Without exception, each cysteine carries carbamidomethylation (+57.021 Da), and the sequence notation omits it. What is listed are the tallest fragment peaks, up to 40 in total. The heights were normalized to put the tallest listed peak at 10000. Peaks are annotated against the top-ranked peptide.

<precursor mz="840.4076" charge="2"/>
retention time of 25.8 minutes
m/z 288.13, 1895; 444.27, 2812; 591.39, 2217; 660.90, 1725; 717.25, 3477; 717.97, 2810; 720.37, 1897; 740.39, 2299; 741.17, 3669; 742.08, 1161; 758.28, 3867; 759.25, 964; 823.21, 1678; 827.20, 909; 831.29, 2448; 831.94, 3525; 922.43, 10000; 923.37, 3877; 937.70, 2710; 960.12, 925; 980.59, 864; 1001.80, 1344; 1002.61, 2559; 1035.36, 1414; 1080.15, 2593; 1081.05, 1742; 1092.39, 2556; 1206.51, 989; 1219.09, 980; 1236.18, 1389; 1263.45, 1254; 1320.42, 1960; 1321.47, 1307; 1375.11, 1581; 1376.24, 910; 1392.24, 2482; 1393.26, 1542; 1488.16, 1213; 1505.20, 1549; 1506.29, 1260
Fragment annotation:
m/z 288.13: y2
m/z 444.27: y4
m/z 591.39: y5
m/z 720.37: y6
m/z 922.43: y8
m/z 1035.36: y9
m/z 1092.39: y10
m/z 1206.51: y11
m/z 1263.45: y12
m/z 1320.42: y13
m/z 660.90: y13(2+)
m/z 717.25: y14(2+)
m/z 758.28: b8
m/z 960.12: b10
m/z 740.39: b8-H2O
m/z 741.17: b8-NH3
m/z 827.20: b9-H2O
m/z 831.29: precursor-H2O(2+)
m/z 742.08: b8-NH3 iso1
m/z 759.25: b8 iso1
m/z 923.37: y8 iso1
m/z 1321.47: y13 iso1
Likeliest peptide: DMLGGNGISDEFGVIR (prob. 0.99)
PTMs: none | Molecular formula: C71H114N20O25S | Theoretical neutral mass: 1678.7985 Da | Precursor mass error: +1.3 ppm | Bond coverage: 11 of 15 | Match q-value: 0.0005

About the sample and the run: Proteins were subjected to digestion with trypsin. Acquired on LTQ Orbitrap. MS2 resolution: low (0.5 m/z tolerance).